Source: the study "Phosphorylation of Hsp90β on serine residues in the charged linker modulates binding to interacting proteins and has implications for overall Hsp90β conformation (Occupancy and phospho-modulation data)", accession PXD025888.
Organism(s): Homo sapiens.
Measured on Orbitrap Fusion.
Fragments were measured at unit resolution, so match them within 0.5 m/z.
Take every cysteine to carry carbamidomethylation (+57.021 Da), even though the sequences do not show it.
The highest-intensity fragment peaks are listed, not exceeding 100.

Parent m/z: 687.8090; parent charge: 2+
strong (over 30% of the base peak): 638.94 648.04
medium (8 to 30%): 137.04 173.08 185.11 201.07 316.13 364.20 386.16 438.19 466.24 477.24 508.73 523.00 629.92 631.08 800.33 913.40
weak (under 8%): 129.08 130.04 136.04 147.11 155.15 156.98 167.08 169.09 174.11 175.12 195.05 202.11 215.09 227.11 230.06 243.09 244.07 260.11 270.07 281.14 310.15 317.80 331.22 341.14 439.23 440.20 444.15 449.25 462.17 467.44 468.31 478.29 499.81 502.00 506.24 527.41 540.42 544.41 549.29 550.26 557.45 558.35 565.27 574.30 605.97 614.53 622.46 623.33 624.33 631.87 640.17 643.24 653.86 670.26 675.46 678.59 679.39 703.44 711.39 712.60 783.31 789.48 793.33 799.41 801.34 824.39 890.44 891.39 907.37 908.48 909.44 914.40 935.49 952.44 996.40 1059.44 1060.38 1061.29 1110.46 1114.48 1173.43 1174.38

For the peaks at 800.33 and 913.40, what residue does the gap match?
The difference is 113.07, which corresponds to leucine or isoleucine (L/I), residue mass 113.08.

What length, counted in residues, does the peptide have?
Peptide length = 11 residues.

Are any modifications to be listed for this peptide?
Yes, it carries a heavy SILAC label on R1, phosphorylation on T3 and a heavy SILAC label on R11.

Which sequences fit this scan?
  R[+10.0083]NT[+79.9663]LPAMDNSR[+10.0083]: confident

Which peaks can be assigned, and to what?
mz,ion
185.11,y1
386.16,y3
800.33,y7
913.40,y8
281.14,b2
462.17,b3
167.08,y1-H2O
783.31,y7-NH3
996.40,y9-H3PO4
1110.46,y10-H3PO4
364.20,b3-H3PO4
444.15,b3-H2O
477.24,b4-H3PO4
558.35,b4-NH3
574.30,b5-H3PO4
891.39,b8-H3PO4
1173.43,b10-NH3
638.94,prec-H3PO4 2+
478.29,b4-H3PO4 isotope
801.34,y7 isotope
914.40,y8 isotope

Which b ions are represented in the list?
b2 and b3.